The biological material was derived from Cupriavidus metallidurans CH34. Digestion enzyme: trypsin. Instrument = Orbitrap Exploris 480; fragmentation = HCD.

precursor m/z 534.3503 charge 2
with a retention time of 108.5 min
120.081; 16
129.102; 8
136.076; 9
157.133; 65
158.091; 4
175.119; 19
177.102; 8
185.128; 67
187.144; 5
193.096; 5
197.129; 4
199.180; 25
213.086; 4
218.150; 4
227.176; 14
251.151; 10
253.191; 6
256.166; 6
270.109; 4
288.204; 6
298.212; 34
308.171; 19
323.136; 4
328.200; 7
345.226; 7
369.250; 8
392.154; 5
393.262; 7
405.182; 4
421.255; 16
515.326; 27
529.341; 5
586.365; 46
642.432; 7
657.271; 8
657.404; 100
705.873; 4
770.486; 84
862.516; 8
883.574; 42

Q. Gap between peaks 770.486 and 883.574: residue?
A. The peaks are 113.088 apart, matching leucine or isoleucine (L/I) with residue mass 113.084.

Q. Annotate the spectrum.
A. 175.119: y1 +R | 288.204: y2 +L | 345.226: y3 +G | 515.326: y5 +GL | 586.365: y6 +A | 657.404: y7 +A | 770.486: y8 +L | 883.574: y9 +I | 185.128: b2 +AI | 298.212: b3 +I | 158.091: y1-NH3 | 328.200: y3-NH3 | 157.133: a2 | 199.180: int. II-CO | 227.176: int. II | 256.166: int. LAA | 369.250: int. ILAA

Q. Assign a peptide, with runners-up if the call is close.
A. AIILAAGLGLR
Confidence: firm

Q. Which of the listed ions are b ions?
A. b2 and b3.